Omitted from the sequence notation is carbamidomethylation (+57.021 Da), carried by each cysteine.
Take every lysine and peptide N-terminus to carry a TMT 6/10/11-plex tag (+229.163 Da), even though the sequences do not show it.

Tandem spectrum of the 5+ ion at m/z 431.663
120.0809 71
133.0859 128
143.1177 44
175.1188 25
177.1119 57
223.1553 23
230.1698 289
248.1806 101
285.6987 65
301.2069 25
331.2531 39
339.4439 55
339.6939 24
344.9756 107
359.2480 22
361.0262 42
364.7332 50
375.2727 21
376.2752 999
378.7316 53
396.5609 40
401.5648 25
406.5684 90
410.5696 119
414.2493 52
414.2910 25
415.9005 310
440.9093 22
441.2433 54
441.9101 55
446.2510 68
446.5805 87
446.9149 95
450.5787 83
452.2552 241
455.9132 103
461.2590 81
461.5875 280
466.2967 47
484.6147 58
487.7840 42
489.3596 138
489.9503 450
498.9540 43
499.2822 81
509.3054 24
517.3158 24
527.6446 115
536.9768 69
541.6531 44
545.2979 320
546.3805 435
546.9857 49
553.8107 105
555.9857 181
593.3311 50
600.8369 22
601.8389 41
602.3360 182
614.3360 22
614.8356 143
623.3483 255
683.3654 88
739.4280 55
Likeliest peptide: AIRGEAFDRHLLGLK
Confidence: secure
Elemental formula: C92[13C]8H166N26[15N]2O24
Monoisotopic mass: 2153.2839 Da
Share of listed intensity explained: 56%
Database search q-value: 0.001
Protein match: Carnitine O-acetyltransferase (CRAT, P43155)
Location: 510-524
Taxon: Homo sapiens
Observed mass: 2153.279 Da
Peak assignments:
120.0809 71 F immonium
133.0859 128 ?
143.1177 44 ?
175.1188 25 ?
177.1119 57 ?
223.1553 23 ?
230.1698 289 intact tag
248.1806 101 ?
285.6987 65 b(3)^2
301.2069 25 b(1)
331.2531 39 ?
339.4439 55 ?
339.6939 24 ?
344.9756 107 ?
359.2480 22 y(1)-17
361.0262 42 ?
364.7332 50 ?
375.2727 21 ?
376.2752 999 y(1)
378.7316 53 b(5)^2
396.5609 40 ?
401.5648 25 ?
406.5684 90 ?
410.5696 119 ?
414.2493 52 b(6)^2
414.2910 25 b(2)
415.9005 310 b(9)^3
440.9093 22 ?
441.2433 54 ?
441.9101 55 ?
446.2510 68 ?
446.5805 87 ?
446.9149 95 ?
450.5787 83 ?
452.2552 241 ?
455.9132 103 ?
461.2590 81 ?
461.5875 280 b(10)^3
466.2967 47 ?
484.6147 58 ?
487.7840 42 b(7)^2
489.3596 138 y(2)
489.9503 450 ?
498.9540 43 ?
499.2822 81 b(11)^3
509.3054 24 ?
517.3158 24 ?
527.6446 115 ?
536.9768 69 b(12)^3
541.6531 44 ?
545.2979 320 b(8)^2
546.3805 435 y(3)
546.9857 49 ?
553.8107 105 ?
555.9857 181 b(13)^3
593.3311 50 ?
600.8369 22 ?
601.8389 41 ?
602.3360 182 ?
614.3360 22 ?
614.8356 143 b(9)-17^2
623.3483 255 b(9)^2
683.3654 88 b(10)-17^2
739.4280 55 b(5)-17

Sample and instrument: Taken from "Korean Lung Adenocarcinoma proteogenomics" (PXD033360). Sampled organism(s): Homo sapiens. Experimental condition: material: lung tissue; clinical group: never-smoker lung adenocarcinoma without EGFR or ALK alteration; extract: tryptic peptides, high-pH reversed-phase fraction, global proteome; fraction: 19. Proteolysis: trypsin. Note that the data were acquired on Q Exactive with HCD fragmentation.